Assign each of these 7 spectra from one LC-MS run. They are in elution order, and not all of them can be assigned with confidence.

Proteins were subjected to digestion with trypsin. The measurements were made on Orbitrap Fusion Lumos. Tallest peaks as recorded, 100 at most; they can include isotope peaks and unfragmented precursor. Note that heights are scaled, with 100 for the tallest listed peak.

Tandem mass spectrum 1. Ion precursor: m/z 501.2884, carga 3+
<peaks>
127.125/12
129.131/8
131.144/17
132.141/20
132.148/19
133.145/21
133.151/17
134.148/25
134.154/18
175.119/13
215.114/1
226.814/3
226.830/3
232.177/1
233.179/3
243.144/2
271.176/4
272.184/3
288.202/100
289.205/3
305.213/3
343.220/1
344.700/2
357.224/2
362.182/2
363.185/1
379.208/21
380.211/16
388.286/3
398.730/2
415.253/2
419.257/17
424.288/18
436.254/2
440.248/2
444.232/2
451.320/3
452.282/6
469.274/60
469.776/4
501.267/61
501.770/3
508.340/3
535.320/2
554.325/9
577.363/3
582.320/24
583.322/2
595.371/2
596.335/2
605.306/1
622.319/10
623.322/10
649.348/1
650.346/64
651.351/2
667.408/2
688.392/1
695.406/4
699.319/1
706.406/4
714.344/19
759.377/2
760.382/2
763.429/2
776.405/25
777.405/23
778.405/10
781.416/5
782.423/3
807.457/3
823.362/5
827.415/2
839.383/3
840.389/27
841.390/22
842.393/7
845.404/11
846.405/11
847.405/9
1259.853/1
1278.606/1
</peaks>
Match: (tmtpro)-NYITE(-h2o)SGK(tmtpro) (less likely, 35%); else (tmtpro)-NYITES(-h2o)GK(tmtpro) (less likely, 5%)
The fragments leave the site open.
Observed mass: 1500.843 Da
Fragment ions (first sequence): 134.148 -> reporter ion; 582.320 -> b2; 133.145 -> reporter ion; 132.141 -> reporter ion; 132.148 -> reporter ion; 134.154 -> reporter ion; 419.257 -> b1; 131.144 -> reporter ion; 133.151 -> reporter ion; 127.125 -> reporter ion; 554.325 -> a2; 129.131 -> reporter ion; 706.406 -> y4; 695.406 -> b3; 508.340 -> y2; 305.213 -> tag ion; 451.320 -> y1; 577.363 -> y3-H2O; 807.457 -> y5; 344.700 -> y4-H2O(2+); 583.322 -> b2 iso1; 595.371 -> y3; 667.408 -> a3; 688.392 -> y4-H2O

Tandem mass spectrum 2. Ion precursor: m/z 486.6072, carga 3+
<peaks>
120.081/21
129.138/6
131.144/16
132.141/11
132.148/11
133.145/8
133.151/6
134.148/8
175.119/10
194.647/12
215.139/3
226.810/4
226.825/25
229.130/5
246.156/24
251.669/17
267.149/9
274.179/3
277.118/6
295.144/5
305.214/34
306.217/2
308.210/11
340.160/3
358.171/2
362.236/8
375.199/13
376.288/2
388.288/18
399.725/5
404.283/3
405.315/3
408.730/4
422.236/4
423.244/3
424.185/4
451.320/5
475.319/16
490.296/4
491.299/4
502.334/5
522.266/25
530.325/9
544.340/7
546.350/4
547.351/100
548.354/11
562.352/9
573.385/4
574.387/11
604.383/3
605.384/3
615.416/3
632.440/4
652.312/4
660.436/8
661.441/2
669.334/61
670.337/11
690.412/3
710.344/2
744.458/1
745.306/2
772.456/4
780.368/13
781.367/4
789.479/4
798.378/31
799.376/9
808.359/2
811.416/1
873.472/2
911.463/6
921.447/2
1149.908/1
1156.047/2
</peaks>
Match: K(tmtpro)NIEFFEAR (highly likely, 90%); else (tmtpro)-KNIEFFEAR (less likely, 5%)
The fragments leave the site open.
Elemental formula: C61[13C]7H105N15[15N]2O18
Calculated monoisotopic mass: 1456.7999 Da
Mass error: -0.1 ppm
Backbone bonds with an ion: 7 of 8
Observed mass: 1456.800 Da
Order not fixed by the main ion series: K1-N2
Fragment ions (first sequence): 547.351 -> b2; 669.334 -> y5; 305.214 -> tag ion; 798.378 -> y6; 522.266 -> y4; 246.156 -> y2; 120.081 -> immonium F; 131.144 -> reporter ion; 375.199 -> y3; 780.368 -> y6-H2O; 548.354 -> b2 iso1; 132.148 -> reporter ion; 670.337 -> y5 iso1; 132.141 -> reporter ion; 175.119 -> y1; 267.149 -> int. FF-CO; 799.376 -> y6 iso1; 530.325 -> b2-NH3; 133.145 -> reporter ion; 660.436 -> b3; 134.148 -> reporter ion; 133.151 -> reporter ion; 129.138 -> reporter ion; 277.118 -> int. EF; 911.463 -> y7; 229.130 -> y2-NH3; 295.144 -> int. FF; 789.479 -> b4; 781.367 -> y6-H2O iso1; 424.185 -> int. EFF; 632.440 -> a3; 772.456 -> b4-NH3; 652.312 -> y5-NH3; 405.315 -> a1; 274.179 -> b2(2+); 661.441 -> b3 iso1; 358.171 -> y3-NH3; 306.217 -> tag ion iso1

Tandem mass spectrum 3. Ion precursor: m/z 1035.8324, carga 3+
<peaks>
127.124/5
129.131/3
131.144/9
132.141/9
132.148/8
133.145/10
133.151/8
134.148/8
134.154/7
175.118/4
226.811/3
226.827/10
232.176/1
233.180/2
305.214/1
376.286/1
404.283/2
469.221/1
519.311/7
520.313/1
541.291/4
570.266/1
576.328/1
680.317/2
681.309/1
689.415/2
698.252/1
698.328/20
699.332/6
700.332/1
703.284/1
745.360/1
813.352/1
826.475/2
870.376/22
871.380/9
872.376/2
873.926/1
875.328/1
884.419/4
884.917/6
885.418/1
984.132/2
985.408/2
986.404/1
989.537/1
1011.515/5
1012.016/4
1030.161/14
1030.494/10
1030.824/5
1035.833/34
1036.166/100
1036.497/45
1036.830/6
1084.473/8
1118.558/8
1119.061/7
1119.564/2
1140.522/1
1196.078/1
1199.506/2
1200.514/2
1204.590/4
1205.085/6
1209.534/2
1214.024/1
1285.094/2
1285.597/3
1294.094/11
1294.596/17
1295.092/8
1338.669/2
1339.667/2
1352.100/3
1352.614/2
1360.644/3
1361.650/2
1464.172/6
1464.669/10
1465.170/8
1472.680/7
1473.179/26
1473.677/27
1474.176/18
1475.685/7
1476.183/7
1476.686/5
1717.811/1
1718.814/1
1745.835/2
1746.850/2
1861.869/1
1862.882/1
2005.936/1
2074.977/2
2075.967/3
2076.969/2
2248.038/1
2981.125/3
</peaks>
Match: (tmtpro)-VDGLHYFSDNK(tmtpro)DVDGDQTYMR, carrying a sodium ion in place of a proton (+21.982 Da) at an undetermined site (highly likely, 90%)
Observed mass: 3104.475 Da
Fragment ions: 1036.166 -> precursor(3+) iso1; 1036.497 -> precursor(3+) iso2; 1035.833 -> precursor(3+); 870.376 -> y7; 698.328 -> y5; 1294.596 -> y19(2+) iso1; 1030.161 -> precursor-NH3(3+); 1294.094 -> y19(2+); 133.145 -> reporter ion; 1030.494 -> precursor-NH3(3+) iso1; 871.380 -> y7 iso1; 132.141 -> reporter ion; 131.144 -> reporter ion; 134.148 -> reporter ion; 132.148 -> reporter ion; 1118.558 -> b14(2+); 1084.473 -> y9; 1295.092 -> y19(2+) iso2; 133.151 -> reporter ion; 134.154 -> reporter ion; 1119.061 -> b14(2+) iso1; 519.311 -> b2; 699.332 -> y5 iso1; 1205.085 -> b16(2+) iso1; 1036.830 -> precursor(3+) iso3; 1030.824 -> precursor-NH3(3+) iso2; 1011.515 -> b12(2+); 127.124 -> reporter ion; 1012.016 -> b12(2+) iso1; 1204.590 -> b16(2+); 175.118 -> y1; 129.131 -> reporter ion; 1360.644 -> b9; 1285.597 -> y19-H2O(2+) iso1; 1746.850 -> y12 iso1; 689.415 -> b4; 826.475 -> b5; 404.283 -> b1; 1199.506 -> y10; 1745.835 -> y12; 1200.514 -> y10 iso1; 1119.564 -> b14(2+) iso2; 1361.650 -> b9 iso1; 985.408 -> y8; 1285.094 -> y19-H2O(2+); 872.376 -> y7 iso2; 680.317 -> y5-H2O; 576.328 -> b3; 305.214 -> tag ion; 469.221 -> y3; 813.352 -> y6; 376.286 -> a1; 700.332 -> y5 iso2; 681.309 -> y5-NH3; 520.313 -> b2 iso1; 989.537 -> b6; 570.266 -> y4; 1140.522 -> y16(2+); 986.404 -> y8 iso1

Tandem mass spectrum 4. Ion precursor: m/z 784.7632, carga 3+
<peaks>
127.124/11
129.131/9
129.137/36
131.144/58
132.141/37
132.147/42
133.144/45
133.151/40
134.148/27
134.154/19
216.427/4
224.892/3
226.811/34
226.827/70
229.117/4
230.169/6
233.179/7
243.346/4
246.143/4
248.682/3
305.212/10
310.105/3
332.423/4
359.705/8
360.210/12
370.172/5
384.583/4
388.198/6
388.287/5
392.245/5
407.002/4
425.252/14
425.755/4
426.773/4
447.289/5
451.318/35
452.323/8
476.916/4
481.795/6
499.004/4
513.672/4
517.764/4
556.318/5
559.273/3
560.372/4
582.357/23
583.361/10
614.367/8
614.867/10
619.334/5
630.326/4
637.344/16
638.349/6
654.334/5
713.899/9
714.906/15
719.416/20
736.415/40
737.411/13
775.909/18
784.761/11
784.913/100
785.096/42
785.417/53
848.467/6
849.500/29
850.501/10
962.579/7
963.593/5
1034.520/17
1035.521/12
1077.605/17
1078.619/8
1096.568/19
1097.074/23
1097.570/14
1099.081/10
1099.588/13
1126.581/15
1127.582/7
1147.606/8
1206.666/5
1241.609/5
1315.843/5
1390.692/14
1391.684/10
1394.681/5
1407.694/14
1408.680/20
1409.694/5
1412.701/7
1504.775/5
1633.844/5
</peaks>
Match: (tmtpro)-SSGTVILDQLGEEHMK(tmtpro) (almost certain, 99%)
Elemental formula: C89[13C]14H172N22[15N]4O33S
Calculated monoisotopic mass: 2351.2652 Da
Mass error: +1.1 ppm
Backbone bonds with an ion: 11 of 15
Observed mass: 2351.268 Da
Order not fixed by the main ion series: S2-T4, G11-E13
Fragment ions: 131.144 -> reporter ion; 133.144 -> reporter ion; 132.147 -> reporter ion; 133.151 -> reporter ion; 736.415 -> b5; 132.141 -> reporter ion; 129.137 -> reporter ion; 451.318 -> y1; 849.500 -> b6; 134.148 -> reporter ion; 582.357 -> y2; 719.416 -> y3; 134.154 -> reporter ion; 1034.520 -> y6; 1077.605 -> b8; 637.344 -> b4; 1390.692 -> y9; 360.210 -> y3(2+); 1035.521 -> y6 iso1; 784.761 -> precursor(3+); 127.124 -> reporter ion; 305.212 -> tag ion; 1391.684 -> y9 iso1; 850.501 -> b6 iso1; 583.361 -> y2 iso1; 129.131 -> reporter ion; 1147.606 -> y7; 452.323 -> y1 iso1; 962.579 -> b7; 638.349 -> b4 iso1; 619.334 -> b4-H2O; 392.245 -> b1; 1633.844 -> b13; 517.764 -> y6(2+)

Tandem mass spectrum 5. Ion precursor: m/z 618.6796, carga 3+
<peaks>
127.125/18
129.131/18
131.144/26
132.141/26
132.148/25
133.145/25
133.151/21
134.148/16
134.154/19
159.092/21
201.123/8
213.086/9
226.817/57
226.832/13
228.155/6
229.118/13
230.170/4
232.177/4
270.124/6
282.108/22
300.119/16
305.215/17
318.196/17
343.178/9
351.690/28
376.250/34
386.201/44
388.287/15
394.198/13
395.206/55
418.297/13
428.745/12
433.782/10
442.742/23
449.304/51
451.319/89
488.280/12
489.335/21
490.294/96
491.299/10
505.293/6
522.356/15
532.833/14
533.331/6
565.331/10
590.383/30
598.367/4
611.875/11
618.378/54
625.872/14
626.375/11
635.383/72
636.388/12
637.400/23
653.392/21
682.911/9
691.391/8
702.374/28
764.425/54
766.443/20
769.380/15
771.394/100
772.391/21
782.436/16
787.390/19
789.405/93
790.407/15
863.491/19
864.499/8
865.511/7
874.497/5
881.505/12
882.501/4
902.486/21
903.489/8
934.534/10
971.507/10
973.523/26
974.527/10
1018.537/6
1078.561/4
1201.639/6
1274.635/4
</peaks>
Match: (tmtpro)-ANPDSLAVEW(ox)K(tmtpro) (highly likely, 90%)
Elemental formula: C71[13C]14H134N16[15N]4O25
Calculated monoisotopic mass: 1853.0180 Da
Mass error: -0.6 ppm
Backbone bonds with an ion: 9 of 10
Observed mass: 1853.017 Da
Order not fixed by the main ion series: P3-D4
Fragment ions: 771.394 -> b5-H2O; 490.294 -> b2; 789.405 -> b5; 451.319 -> y1; 635.383 -> y2-H2O; 764.425 -> y3-H2O; 376.250 -> b1; 702.374 -> b4; 973.523 -> b7; 131.144 -> reporter ion; 132.141 -> reporter ion; 132.148 -> reporter ion; 133.145 -> reporter ion; 282.108 -> int. PDS-H2O; 772.391 -> b5-H2O iso1; 159.092 -> immonium W; 133.151 -> reporter ion; 902.486 -> b6; 653.392 -> y2; 863.491 -> y4-H2O; 134.154 -> reporter ion; 127.125 -> reporter ion; 129.131 -> reporter ion; 305.215 -> tag ion; 782.436 -> y3; 134.148 -> reporter ion; 300.119 -> int. PDS; 790.407 -> b5 iso1; 229.118 -> int. VE; 881.505 -> y4; 636.388 -> y2-H2O iso1; 934.534 -> y5-H2O; 974.527 -> b7 iso1; 491.299 -> b2 iso1; 213.086 -> int. PD; 864.499 -> y4-H2O iso1; 903.489 -> b6 iso1; 201.123 -> int. SL; 1201.639 -> b9; 874.497 -> a6; 882.501 -> y4 iso1

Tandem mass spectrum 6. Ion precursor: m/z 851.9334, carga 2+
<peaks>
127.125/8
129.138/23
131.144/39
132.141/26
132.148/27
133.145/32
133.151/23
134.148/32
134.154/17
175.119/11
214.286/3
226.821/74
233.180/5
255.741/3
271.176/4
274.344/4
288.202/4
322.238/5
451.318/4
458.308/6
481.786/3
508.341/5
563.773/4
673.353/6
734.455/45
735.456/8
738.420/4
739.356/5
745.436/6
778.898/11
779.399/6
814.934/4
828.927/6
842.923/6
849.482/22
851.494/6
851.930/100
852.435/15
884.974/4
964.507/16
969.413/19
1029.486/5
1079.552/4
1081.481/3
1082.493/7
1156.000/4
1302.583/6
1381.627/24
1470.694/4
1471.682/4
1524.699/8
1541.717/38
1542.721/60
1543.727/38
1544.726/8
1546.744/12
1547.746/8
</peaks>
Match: (tmtpro)-W(diox)TDDDLYGIIR (highly likely, 85%)
Elemental formula: C70[13C]7H116N16[15N]2O25
Calculated monoisotopic mass: 1701.8535 Da
Mass error: -0.7 ppm
Backbone bonds with an ion: 8 of 10
Observed mass: 1701.852 Da
Order not fixed by the main ion series: W1-D3
Fragment ions: 851.930 -> precursor(2+); 734.455 -> y6; 131.144 -> reporter ion; 133.145 -> reporter ion; 134.148 -> reporter ion; 132.148 -> reporter ion; 132.141 -> reporter ion; 129.138 -> reporter ion; 133.151 -> reporter ion; 849.482 -> y7; 969.413 -> b5; 134.154 -> reporter ion; 964.507 -> y8; 852.435 -> precursor(2+) iso1; 175.119 -> y1; 127.125 -> reporter ion; 735.456 -> y6 iso1; 1082.493 -> b6; 842.923 -> precursor-H2O(2+); 1302.583 -> b8; 458.308 -> y4; 739.356 -> b3; 271.176 -> y2-NH3; 288.202 -> y2

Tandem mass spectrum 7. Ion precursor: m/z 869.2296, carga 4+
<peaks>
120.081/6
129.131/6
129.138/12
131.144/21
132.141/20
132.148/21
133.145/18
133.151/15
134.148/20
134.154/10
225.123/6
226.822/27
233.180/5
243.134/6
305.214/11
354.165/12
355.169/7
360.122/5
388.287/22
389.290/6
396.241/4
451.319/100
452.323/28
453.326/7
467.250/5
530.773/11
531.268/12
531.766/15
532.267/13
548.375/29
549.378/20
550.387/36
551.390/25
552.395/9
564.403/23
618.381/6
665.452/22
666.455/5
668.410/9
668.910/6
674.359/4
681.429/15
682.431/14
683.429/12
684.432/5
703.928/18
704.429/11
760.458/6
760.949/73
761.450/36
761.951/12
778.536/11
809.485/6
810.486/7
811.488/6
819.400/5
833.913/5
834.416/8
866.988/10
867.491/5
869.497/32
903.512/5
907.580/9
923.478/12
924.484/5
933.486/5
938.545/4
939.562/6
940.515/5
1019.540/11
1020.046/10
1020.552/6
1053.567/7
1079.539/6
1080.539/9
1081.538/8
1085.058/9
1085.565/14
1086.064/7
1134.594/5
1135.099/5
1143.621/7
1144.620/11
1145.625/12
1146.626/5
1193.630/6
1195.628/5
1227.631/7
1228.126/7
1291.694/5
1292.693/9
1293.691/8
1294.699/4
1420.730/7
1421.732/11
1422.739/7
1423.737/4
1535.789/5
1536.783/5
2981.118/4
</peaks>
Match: not identified
Observed mass: 3472.889 Da